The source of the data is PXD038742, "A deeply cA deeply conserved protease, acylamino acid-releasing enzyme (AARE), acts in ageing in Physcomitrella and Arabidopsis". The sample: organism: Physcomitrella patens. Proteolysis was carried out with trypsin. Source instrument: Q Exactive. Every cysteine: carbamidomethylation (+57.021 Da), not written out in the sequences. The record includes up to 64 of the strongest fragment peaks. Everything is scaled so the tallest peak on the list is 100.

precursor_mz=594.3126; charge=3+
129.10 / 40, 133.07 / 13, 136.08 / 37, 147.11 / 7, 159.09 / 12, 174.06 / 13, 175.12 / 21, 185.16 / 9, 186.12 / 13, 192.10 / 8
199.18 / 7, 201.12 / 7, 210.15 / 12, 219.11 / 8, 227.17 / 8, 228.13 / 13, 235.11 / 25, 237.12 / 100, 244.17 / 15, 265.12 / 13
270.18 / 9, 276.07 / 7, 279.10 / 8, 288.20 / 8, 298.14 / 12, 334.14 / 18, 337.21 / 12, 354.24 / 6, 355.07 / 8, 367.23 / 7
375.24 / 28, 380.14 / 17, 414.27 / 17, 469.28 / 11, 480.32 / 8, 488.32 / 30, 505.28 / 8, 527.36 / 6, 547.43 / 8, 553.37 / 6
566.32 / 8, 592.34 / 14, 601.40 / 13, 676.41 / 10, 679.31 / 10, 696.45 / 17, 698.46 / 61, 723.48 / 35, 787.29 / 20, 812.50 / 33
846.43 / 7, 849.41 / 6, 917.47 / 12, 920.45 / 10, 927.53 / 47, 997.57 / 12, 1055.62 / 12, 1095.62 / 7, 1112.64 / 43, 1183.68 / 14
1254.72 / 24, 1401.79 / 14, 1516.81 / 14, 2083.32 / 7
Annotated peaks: {"a2": 237.12, "y6": 698.46, "y8": 927.53, "y10": 1112.64, "imm(Y)": 136.08, "y7": 812.50, "y4": 488.32, "y3": 375.24, "y12": 1254.72, "y1": 175.12, "DFA internal": 334.14, "b3": 380.14, "y14": 1516.81, "y11": 1183.68, "y11^2": 592.34, "y13": 1401.79, "GK internal": 186.12, "b2": 265.12, "y5": 601.40, "y9": 1055.62, "FA internal": 219.11, "LI internal": 227.17, "y2": 288.20, "YD internal": 279.10, "IS internal": 201.12, "LI-CO internal": 199.18, "y10-NH3": 1095.62}
Suggested sequence: TYDFAAGKDNPLISIR [0.99]
Mass error: +0.2 ppm
Share of listed intensity explained: 58%
Protein: Coatomer subunit alpha (LOC112279039, A0A2K1L2U3)
Position in protein: 342-357